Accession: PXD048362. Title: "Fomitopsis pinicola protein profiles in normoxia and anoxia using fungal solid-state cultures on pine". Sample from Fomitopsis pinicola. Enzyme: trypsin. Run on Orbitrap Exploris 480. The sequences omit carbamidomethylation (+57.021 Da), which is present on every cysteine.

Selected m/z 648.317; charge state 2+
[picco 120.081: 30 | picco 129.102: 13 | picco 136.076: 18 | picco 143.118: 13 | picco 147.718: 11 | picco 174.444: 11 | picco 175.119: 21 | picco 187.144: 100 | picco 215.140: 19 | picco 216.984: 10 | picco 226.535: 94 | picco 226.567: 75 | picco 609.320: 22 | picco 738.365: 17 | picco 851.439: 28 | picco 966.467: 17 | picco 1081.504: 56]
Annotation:
* 175.119 = y1
* 609.320 = y4
* 738.365 = y5
* 851.439 = y6
* 966.467 = y7
* 1081.504 = y8
* 215.140 = b2
* 187.144 = a2
* 120.081 = imm F
Candidates, best first:
  TLDDLETFWR: 99%
PTMs: none
Formula: C59H86N14O19
Monoisotopic mass: 1294.6194 Da
Matched intensity: 56%
Cleavages seen: 6 of 9
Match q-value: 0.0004
Precursor neutral mass: 1294.619 Da